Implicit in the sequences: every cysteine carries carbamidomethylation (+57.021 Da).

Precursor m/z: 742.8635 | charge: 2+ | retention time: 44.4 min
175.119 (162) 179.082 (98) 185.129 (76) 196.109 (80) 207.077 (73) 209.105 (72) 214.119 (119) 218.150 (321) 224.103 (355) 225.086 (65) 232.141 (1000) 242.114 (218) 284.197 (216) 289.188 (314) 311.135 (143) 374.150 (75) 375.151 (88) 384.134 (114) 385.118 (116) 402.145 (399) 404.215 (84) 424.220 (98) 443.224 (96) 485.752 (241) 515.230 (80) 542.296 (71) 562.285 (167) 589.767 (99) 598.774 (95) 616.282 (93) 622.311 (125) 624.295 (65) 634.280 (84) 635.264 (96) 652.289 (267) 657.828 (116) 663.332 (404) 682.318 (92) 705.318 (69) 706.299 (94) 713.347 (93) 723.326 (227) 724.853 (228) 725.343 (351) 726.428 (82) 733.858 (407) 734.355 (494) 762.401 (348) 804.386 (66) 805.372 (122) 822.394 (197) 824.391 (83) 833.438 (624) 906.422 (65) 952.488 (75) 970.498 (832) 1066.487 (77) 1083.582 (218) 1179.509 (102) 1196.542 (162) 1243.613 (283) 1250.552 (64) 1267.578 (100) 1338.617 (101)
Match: unassigned

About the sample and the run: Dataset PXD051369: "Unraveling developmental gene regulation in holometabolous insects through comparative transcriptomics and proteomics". The sample was prepared from Bombyx mori. Experimental condition: material: whole animal; time: pupa, day 3 post-pupation; stage: pupa. Proteins were cut into peptides with trypsin. Which instrument and fragmentation? Orbitrap Exploris 480 and HCD.